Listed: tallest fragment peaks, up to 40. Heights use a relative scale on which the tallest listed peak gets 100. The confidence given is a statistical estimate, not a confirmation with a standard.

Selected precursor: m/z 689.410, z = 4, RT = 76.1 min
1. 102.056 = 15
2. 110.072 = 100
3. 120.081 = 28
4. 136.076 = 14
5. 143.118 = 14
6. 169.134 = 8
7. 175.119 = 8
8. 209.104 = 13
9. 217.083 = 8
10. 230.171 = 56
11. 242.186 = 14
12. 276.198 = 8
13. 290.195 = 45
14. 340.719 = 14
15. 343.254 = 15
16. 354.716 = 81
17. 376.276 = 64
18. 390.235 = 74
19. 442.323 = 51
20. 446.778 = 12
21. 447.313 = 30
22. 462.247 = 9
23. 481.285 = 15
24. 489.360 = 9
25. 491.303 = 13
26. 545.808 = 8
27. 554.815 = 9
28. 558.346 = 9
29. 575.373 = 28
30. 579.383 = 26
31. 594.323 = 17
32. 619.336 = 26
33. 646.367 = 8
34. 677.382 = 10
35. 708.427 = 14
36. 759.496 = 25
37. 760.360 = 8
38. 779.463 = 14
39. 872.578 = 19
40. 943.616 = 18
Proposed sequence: [TMT6plex]-LVHEALSEELAGPVHALAIQAK[TMT6plex] (prob. 0.90)
Mods: a TMT 6/10/11-plex tag on the N-terminus and a TMT 6/10/11-plex tag on K22
Molecular formula: C119[13C]8H210N30[15N]2O35
Monoisotopic mass: 2753.5845 Da
Share of listed intensity explained: 81%
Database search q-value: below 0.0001
Protein: BolA-like protein 1 (Bola1, Q9D8S9)
Position in protein: 88-109
Residues whose order the peaks leave open: S7-E8, L10-H15, A18-I19
Peak annotations: 110.07 (H immonium) | 354.72 (b4^2+) | 390.24 (b5^2+) | 376.28 (y1) | 230.17 (cleaved tag) | 442.32 (b2) | 290.20 (b3^2+) | 447.31 (y2) | 575.37 (y3) | 619.34 (b9^2+) | 579.38 (b3) | 759.50 (y5) | 872.58 (y6) | 943.62 (y7) | 481.29 (b7-H2O^2+) | 102.06 (E immonium) | 343.25 (b1) | 708.43 (b4) | 779.46 (b5) | 209.10 (internal-HA) | 446.78 (b6^2+) | 554.82 (b8^2+) | 558.35 (y3-NH3) | 545.81 (b8-H2O^2+) | 217.08 (internal-SE)

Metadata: Sample: Mus musculus. Sample details: material: skeletal muscle. The proteins had been digested by trypsin. Spectra were acquired on Q Exactive HF.